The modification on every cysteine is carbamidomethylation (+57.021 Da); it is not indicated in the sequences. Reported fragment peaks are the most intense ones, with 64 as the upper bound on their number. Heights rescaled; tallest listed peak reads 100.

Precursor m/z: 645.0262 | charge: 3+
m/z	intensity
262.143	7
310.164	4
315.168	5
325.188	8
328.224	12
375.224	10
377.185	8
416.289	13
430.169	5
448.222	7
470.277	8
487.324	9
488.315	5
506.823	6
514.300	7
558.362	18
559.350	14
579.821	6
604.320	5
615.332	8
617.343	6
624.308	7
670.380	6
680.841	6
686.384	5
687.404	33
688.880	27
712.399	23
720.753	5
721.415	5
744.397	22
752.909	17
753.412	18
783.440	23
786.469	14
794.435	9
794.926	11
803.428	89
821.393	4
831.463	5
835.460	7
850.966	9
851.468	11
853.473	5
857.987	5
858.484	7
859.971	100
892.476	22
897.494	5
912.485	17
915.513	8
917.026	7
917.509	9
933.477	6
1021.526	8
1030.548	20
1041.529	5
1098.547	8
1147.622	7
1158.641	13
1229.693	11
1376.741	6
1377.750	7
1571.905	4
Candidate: TLITQFAKDEVEAAGLVK [high]
Modified residues: none; Cleavages seen: 13 of 17; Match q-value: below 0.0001; Precursor neutral mass: 1932.057 Da; Stretches of unproven order: T1-L2, G15-K18
Assignments: y16^2 at 859.971, y15^2 at 803.428, y7 at 687.404, y13^2 at 688.880, y14-NH3^2 at 744.397, y10 at 1030.548, y14^2 isotope at 753.412, y6 at 558.362, y14^2 at 752.909, y8 at 786.469, y4 at 416.289, y11 at 1158.641, b3 at 328.224, y16-NH3^2 at 851.468, y12 at 1229.693, y15-NH3^2 at 794.926, y16-H2O^2 at 850.966, y5 at 487.324, y15-H2O^2 at 794.435, y12^2 at 615.332, y9 at 915.513, internal TQF at 377.185, internal TQFA at 448.222, y13 isotope at 1377.750, y11^2 at 579.821, y13 at 1376.741, y7-NH3 at 670.380, y9-H2O at 897.494, internal AKD at 315.168, b6-H2O at 686.384

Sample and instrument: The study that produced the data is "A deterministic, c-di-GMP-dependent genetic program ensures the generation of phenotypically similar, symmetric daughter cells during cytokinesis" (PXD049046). The sample was obtained from Myxococcus xanthus. Cleaved with trypsin. Run on Orbitrap Exploris 480, fragmented with HCD.